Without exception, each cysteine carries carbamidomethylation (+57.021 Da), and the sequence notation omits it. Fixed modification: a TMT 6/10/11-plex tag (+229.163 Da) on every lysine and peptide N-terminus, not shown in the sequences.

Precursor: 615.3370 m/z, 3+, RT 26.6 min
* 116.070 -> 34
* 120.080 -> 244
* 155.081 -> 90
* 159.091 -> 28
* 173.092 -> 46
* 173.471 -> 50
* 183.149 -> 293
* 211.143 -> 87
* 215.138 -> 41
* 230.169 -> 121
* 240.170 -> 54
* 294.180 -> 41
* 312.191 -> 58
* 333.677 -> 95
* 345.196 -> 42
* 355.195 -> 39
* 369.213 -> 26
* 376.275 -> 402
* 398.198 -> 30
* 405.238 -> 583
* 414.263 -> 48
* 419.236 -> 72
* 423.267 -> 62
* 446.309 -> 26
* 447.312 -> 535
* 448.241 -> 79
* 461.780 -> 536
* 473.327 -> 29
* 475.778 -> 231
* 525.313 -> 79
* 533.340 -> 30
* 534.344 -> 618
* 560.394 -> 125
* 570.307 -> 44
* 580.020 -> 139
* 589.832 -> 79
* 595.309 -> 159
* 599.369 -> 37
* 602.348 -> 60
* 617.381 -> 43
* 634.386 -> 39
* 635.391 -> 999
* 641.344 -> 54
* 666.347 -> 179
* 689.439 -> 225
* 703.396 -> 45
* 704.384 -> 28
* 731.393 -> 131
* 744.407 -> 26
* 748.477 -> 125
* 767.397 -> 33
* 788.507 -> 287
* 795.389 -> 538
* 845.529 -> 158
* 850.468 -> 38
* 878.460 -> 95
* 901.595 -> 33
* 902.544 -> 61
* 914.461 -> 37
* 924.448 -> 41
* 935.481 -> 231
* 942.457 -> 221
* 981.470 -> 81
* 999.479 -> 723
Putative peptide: AM(+15.99)FAEFGPITSAK, probability 99%
PTMs: oxidation on M2; Chemical formula: C79[13C]8H136N16[15N]2O23S; Calculated mass: 1842.9956 Da; Intensity explained: 69%; Bond coverage: 11 of 12; Protein: Polyadenylate-binding protein (CTHT_0042990, G0SAP2); Residues: 370-382; Taxon: Chaetomium thermophilum; Precursor neutral mass: 1842.989 Da; Stretches of unproven order: A1-M2
Assignments: 635.39 -> y4; 999.48 -> b7; 534.34 -> y3; 795.39 -> b5; 447.31 -> y2; 376.28 -> y1; 183.15 -> int. PI-CO; 120.08 -> imm(F); 935.48 -> b7-CH4SO; 942.46 -> b6; 666.35 -> b4; 595.31 -> b3; 845.53 -> y6; 731.39 -> b5-CH4SO; 748.48 -> y5; 230.17 -> intact tag; 878.46 -> b6-CH4SO; 155.08 -> int. GP; 211.14 -> int. PI; 981.47 -> b7-H2O; 448.24 -> b2; 589.83 -> y9++; 525.31 -> y8++; 423.27 -> y6++; 902.54 -> y7; 602.35 -> b4-CH4SO; 312.19 -> int. PIT; 414.26 -> y6-H2O++; 617.38 -> y4-H2O; 294.18 -> int. PIT-H2O; 215.14 -> int. IT; 924.45 -> b6-H2O; 914.46 -> a6; 767.40 -> a5; 369.21 -> int. GPIT

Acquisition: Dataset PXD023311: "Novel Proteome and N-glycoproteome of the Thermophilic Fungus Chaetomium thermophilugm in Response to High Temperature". Sample source (organism): Thermochaetoides thermophila. Experimental condition: strain: CGMCC 3.17990; material: mycelium; medium: CCM medium; time: 3 days growth; temperature: 30, 50 and 55 °C mixed in one TMT set; fraction: 14. Enzyme used for proteolysis: trypsin. Note that the data were acquired on Q Exactive Plus with HCD fragmentation.